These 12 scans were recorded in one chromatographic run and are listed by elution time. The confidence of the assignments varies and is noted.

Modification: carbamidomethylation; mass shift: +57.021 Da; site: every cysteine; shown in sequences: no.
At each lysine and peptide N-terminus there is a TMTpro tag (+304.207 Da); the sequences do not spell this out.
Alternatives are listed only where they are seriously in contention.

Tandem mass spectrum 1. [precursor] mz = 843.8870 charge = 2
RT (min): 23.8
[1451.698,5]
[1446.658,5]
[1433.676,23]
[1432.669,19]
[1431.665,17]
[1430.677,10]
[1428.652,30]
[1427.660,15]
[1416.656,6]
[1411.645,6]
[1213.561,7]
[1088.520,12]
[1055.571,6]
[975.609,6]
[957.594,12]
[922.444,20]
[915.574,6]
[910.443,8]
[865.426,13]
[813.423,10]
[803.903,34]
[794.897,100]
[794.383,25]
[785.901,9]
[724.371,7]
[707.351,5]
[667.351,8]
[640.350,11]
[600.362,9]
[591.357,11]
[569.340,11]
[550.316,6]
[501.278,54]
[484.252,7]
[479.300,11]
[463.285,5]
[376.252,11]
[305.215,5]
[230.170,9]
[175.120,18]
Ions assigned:
y1: 175.12
y4: 501.28
b1: 376.25
b2: 463.29
b3: 550.32
b5: 794.38
b6: 865.43
b7: 922.44
y4-17: 484.25
y6-98: 667.35
y7-98: 724.37
y9-98: 910.44
b9-98: 1088.52
p-98^2: 794.90
cleaved tag: 305.22
Potential peptides: {"ASSEDAGPS[Phospho]PQTR": 0.99}
Explained intensity: 50%
Protein's organism: Homo sapiens

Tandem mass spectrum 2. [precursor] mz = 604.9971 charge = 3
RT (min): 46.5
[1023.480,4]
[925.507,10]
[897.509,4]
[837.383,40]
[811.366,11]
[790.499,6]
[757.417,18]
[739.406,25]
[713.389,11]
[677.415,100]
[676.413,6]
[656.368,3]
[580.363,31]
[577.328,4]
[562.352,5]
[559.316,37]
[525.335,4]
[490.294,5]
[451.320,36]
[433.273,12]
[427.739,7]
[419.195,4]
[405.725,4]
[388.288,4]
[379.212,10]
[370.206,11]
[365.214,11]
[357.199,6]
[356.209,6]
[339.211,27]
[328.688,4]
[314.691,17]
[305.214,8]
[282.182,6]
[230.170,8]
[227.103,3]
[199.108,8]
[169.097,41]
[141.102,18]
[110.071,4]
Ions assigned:
y1: 451.32
y2: 580.36
y3: 677.42
y3^2: 339.21
y4: 790.50
b1: 433.27
b2: 490.29
b7: 1023.48
y2-18: 562.35
b3-98: 559.32
b4-98: 656.37
b5-98: 757.42
b5-18: 837.38
b7-98: 925.51
PA-28 internal: 141.10
PA internal: 169.10
PT internal: 199.11
PE internal: 227.10
PAL internal: 282.18
cleaved tag: 305.21
Potential peptides: {"QGS[Phospho]PTPALPEK": 0.95}
Explained intensity: 72%
Protein's organism: Homo sapiens

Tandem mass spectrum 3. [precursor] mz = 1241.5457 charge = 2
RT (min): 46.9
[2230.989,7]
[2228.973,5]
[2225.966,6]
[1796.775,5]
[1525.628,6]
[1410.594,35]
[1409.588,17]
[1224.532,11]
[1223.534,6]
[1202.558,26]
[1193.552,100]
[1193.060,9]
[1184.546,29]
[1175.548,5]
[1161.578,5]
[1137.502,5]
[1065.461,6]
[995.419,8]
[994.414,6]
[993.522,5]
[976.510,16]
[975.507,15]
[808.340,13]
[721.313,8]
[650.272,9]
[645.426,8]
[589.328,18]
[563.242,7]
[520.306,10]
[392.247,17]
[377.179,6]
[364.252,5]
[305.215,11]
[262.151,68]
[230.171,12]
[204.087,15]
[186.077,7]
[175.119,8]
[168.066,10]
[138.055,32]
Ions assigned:
y1: 175.12
y2: 262.15
y3: 377.18
y5: 563.24
y6: 650.27
y7: 721.31
y8: 808.34
y9: 994.41
y10: 1065.46
y12: 1223.53
y14: 1409.59
b1: 392.25
b2: 520.31
b3-98: 589.33
b7-98: 975.51
b9-98: 1161.58
a1: 364.25
cleaved tag: 305.22
b7-98 13C: 976.51
y9 13C: 995.42
Potential peptides: {"SQS[Phospho]GTLDGESAAWSASGEDSR": 0.85, "SQSGT[Phospho]LDGESAAWSASGEDSR": 0.10}
Explained intensity: 43%
Protein's organism: Homo sapiens

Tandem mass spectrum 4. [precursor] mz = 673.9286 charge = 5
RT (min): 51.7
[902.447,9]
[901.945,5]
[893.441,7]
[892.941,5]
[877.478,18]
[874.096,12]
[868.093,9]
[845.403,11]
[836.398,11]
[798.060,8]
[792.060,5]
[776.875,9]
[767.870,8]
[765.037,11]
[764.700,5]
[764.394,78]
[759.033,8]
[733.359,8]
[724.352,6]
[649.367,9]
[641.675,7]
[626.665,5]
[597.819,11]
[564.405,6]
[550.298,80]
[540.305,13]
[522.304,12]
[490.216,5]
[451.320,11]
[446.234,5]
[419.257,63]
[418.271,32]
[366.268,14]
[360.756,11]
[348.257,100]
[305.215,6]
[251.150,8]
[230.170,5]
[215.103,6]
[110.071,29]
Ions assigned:
y1: 451.32
y2: 564.41
y3^2: 360.76
y4^2: 418.27
y6^2: 540.31
y7^2: 597.82
b1: 419.26
b2: 550.30
b3: 649.37
b4: 764.39
b5: 877.48
y10-98^2: 733.36
y11-98^2: 776.88
y12-98^2: 845.40
y13-98^2: 901.95
a2: 522.30
VD internal: 215.10
HL internal: 251.15
NTHH internal: 490.22
H immonium: 110.07
cleaved tag: 305.22
y13-98^2 13C: 902.45
Potential peptides: {"NMVDLVNTHHLHSSS[Phospho]DDEDDRLK": 0.45, "NMVDLVNTHHLHSS[Phospho]SDDEDDRLK": 0.45, "NMVDLVNTHHLHS[Phospho]SSDDEDDRLK": 0.10}
Protein's organism: Homo sapiens

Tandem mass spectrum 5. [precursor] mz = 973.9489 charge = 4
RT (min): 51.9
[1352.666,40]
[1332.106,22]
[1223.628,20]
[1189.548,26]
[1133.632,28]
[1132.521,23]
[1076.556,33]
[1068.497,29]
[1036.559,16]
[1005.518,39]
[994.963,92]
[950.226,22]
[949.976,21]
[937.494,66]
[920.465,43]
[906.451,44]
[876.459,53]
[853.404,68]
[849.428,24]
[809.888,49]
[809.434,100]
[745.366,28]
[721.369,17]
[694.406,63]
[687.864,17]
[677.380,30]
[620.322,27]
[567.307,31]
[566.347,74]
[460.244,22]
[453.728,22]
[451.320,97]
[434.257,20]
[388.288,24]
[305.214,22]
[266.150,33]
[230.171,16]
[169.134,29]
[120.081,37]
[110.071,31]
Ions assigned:
y1: 451.32
y2: 566.35
y3: 694.41
y4: 809.43
y5: 937.49
y6: 1036.56
y7^2: 567.31
b1: 434.26
b3: 620.32
b4: 721.37
b5: 849.43
b6: 906.45
b7: 1005.52
b8: 1076.56
b9: 1223.63
b10: 1352.67
b11^2: 745.37
b12^2: 809.89
b13^2: 853.40
b16^2: 994.96
b17^2: 1068.50
b18^2: 1132.52
b19^2: 1189.55
y3-17: 677.38
y5-17: 920.47
y5-18^2: 460.24
H immonium: 110.07
F immonium: 120.08
cleaved tag: 305.21
Potential peptides: {"EGETQGVAFEHESPADFQNSQS[Phospho]PVQDQDK": 0.80, "EGETQGVAFEHESPADFQNS[Phospho]QSPVQDQDK": 0.15}
Protein's organism: Homo sapiens

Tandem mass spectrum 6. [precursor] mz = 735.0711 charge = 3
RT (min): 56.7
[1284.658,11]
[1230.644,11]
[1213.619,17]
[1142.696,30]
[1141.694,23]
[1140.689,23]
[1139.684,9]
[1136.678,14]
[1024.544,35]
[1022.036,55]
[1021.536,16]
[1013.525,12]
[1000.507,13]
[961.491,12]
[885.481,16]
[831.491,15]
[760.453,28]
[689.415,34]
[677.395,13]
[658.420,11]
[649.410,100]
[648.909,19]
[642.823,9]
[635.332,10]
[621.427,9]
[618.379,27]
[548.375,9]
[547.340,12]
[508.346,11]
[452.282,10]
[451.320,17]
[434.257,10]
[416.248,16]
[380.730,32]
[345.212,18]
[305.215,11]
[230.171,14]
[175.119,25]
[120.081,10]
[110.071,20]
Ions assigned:
y1: 175.12
y11: 1230.64
y18^2: 885.48
b1: 434.26
b2: 547.34
b3: 618.38
b4: 689.42
b5: 760.45
b6: 831.49
y8-17: 1000.51
y11-17: 1213.62
y12-17: 1284.66
cleaved tag: 305.22
Potential peptides: {"ELAAAAAAGGVSEEELVRR": 0.90}
Explained intensity: 29%
Protein's organism: Homo sapiens

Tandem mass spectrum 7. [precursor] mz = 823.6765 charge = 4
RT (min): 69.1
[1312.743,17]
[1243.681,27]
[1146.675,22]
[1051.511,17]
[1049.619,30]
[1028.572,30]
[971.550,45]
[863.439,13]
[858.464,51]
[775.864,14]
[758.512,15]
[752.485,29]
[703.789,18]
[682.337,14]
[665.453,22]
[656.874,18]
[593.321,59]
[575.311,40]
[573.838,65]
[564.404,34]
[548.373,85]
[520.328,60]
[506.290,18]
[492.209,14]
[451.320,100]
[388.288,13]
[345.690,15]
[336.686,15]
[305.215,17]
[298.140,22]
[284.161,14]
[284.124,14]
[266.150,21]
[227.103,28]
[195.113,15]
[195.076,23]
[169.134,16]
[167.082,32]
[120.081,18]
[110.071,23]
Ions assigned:
y1: 451.32
y2: 564.40
y3: 665.45
y4: 752.49
y7: 1049.62
y8: 1146.68
y8^2: 573.84
b2: 506.29
b3: 593.32
b6: 858.46
b7: 971.55
b8: 1028.57
y10-98: 1312.74
y10-98^2: 656.87
b3-18: 575.31
PP internal: 195.11
PE internal: 227.10
PPA internal: 266.15
GPE internal: 284.12
PVS internal: 284.16
PEA internal: 298.14
cleaved tag: 305.22
Potential peptides: {"SNSPPALGPEACPVSLPS[Phospho]PPEASTLK": 0.90}
Explained intensity: 62%
Protein's organism: Homo sapiens

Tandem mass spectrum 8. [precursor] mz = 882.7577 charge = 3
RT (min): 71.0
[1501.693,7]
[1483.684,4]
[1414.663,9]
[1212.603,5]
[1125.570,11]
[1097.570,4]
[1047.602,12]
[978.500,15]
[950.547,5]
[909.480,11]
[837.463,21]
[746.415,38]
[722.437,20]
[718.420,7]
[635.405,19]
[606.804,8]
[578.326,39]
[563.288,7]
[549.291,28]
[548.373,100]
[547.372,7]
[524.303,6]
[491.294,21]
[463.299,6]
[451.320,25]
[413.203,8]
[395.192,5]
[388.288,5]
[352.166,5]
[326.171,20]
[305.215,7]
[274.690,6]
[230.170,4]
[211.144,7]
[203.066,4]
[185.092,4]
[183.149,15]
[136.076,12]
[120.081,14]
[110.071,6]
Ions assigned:
y1: 451.32
y2: 548.37
y2^2: 274.69
y3: 635.41
y4: 722.44
y5: 837.46
y6: 950.55
y7: 1047.60
y7^2: 524.30
b1: 491.29
b2: 578.33
b4: 746.42
b5: 909.48
b6-98: 978.50
b7-98: 1125.57
b8-98: 1212.60
b10-98: 1414.66
b11-98: 1501.69
a1: 463.30
a4: 718.42
PL-28 internal: 183.15
SP internal: 185.09
SD internal: 203.07
PL internal: 211.14
PLD internal: 326.17
DSPL internal: 413.20
F immonium: 120.08
Y immonium: 136.08
cleaved tag: 305.22
Potential peptides: {"WSPAYS[Phospho]FSSDSPLDSSPK": 0.95}
Explained intensity: 85%
Protein's organism: Homo sapiens

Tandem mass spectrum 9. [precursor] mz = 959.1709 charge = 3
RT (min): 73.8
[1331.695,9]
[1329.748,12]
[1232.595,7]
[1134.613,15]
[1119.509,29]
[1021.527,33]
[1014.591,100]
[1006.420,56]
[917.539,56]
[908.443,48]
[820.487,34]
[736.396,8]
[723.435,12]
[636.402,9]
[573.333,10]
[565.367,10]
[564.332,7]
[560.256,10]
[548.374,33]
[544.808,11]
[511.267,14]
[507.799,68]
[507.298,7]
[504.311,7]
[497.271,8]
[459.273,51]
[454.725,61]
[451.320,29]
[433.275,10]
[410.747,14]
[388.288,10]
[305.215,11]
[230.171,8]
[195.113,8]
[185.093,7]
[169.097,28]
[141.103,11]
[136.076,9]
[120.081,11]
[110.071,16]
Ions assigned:
y1: 451.32
y2: 565.37
y3: 636.40
y4: 723.44
y5: 820.49
y5^2: 410.75
y6: 917.54
y6^2: 459.27
y7: 1014.59
y7^2: 507.80
y10: 1329.75
b1: 433.28
b2: 504.31
b6: 1006.42
b7: 1119.51
b8: 1232.60
b3-98: 573.33
b4-98: 736.40
b6-98: 908.44
b7-98: 1021.53
b8-98: 1134.61
PA-28 internal: 141.10
PA internal: 169.10
PS internal: 185.09
PP internal: 195.11
F immonium: 120.08
Y immonium: 136.08
cleaved tag: 305.22
Potential peptides: {"QAS[Phospho]YGDLIGASVPAFPPPSANK": 0.99}
Explained intensity: 78%
Protein's organism: Homo sapiens

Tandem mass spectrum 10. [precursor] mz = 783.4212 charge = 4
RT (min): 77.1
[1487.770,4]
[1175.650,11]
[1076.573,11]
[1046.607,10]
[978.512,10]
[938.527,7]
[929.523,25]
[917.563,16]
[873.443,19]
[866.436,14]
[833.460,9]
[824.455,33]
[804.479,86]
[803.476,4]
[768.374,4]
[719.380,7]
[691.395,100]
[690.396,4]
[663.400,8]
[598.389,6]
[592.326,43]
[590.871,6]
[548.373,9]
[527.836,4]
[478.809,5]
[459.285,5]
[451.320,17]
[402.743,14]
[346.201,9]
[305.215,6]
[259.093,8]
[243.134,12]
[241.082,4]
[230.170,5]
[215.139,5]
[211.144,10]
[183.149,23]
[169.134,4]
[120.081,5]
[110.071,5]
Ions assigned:
y1: 451.32
y2: 598.39
y10^2: 768.37
y12^2: 873.44
y14^2: 978.51
b3: 592.33
b4: 691.40
b5: 804.48
b6: 917.56
b7: 1046.61
b8: 1175.65
y10-98^2: 719.38
y12-98^2: 824.46
y14-98^2: 929.52
a4: 663.40
PL-28 internal: 183.15
PL internal: 211.14
LE-28 internal: 215.14
EE-18 internal: 241.08
LE internal: 243.13
EE internal: 259.09
F immonium: 120.08
cleaved tag: 305.22
Potential peptides: {"GTEVLLEEPLPLETARES[Phospho]PSFK": 0.60, "GTEVLLEEPLPLETARESPS[Phospho]FK": 0.20, "GTEVLLEEPLPLET[Phospho]ARESPSFK": 0.10}
Protein's organism: Homo sapiens

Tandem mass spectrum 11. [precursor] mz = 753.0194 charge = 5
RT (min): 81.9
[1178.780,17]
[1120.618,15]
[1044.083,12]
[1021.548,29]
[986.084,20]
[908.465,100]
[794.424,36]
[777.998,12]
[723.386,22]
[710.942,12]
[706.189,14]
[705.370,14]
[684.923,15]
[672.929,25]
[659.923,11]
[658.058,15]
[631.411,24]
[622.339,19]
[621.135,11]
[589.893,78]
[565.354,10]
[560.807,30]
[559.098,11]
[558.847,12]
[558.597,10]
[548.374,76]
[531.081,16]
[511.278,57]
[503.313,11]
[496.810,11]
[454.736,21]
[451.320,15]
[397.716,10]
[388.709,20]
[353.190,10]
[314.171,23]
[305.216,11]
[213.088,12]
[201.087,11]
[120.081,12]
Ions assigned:
y1: 451.32
y2: 548.37
y5: 1178.78
y5^2: 589.89
y13^2: 1044.08
b3: 622.34
b4: 723.39
b5: 794.42
b6: 908.47
b7: 1021.55
b8: 1120.62
y6-98^2: 631.41
b4-18: 705.37
AE internal: 201.09
PD internal: 213.09
LAE internal: 314.17
F immonium: 120.08
cleaved tag: 305.22
Potential peptides: {"ESTTANIVLAEIQPDFGPLTT[Phospho]PTKPK": 0.90}
Explained intensity: 59%
Protein's organism: Homo sapiens

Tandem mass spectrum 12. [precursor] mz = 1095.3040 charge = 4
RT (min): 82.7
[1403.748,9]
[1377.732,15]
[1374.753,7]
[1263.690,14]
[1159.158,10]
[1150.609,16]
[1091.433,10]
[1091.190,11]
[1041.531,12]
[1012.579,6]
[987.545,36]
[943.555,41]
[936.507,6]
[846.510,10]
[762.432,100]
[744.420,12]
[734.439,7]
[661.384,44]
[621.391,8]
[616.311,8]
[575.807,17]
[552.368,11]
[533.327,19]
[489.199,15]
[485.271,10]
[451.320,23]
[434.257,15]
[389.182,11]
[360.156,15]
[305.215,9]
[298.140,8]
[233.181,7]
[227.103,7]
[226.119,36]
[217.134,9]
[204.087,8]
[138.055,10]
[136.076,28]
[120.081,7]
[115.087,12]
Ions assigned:
y1: 451.32
y2: 552.37
y6: 1041.53
b1: 434.26
b2: 533.33
b3: 661.38
b4: 762.43
b6: 987.55
b7: 1150.61
b8: 1263.69
b9: 1377.73
y3-98: 621.39
y6-98: 943.56
y11-98^2: 936.51
b4-18: 744.42
a4: 734.44
PQ internal: 226.12
EP internal: 227.10
PEA internal: 298.14
PFD internal: 360.16
PQY internal: 389.18
PFDE internal: 489.20
PQYLN internal: 616.31
F immonium: 120.08
Y immonium: 136.08
cleaved tag: 305.22
Potential peptides: {"EVQTPQYLNPFDEPEAFVTIKDS[Phospho]PPQS[Phospho]TK": 0.80, "EVQTPQYLNPFDEPEAFVT[Phospho]IKDSPPQS[Phospho]TK": 0.10}
Protein's organism: Homo sapiens

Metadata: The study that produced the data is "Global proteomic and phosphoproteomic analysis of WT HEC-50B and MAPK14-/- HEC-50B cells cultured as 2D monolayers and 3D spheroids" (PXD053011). The sample was obtained from Homo sapiens. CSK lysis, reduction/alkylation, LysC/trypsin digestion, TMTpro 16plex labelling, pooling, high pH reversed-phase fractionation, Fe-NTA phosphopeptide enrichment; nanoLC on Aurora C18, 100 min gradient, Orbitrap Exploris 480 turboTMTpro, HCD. Conditions of this sample: strain: HEC-50B; material: cells; time: 12 days culture; extract: phosphopeptides (Fe-NTA enrichment); mixed conditions: wild type and MAPK14 knockout, 2D monolayer and 3D spheroid; fraction: 3. Digest: trypsin. Instrument: Orbitrap Exploris 480, HCD.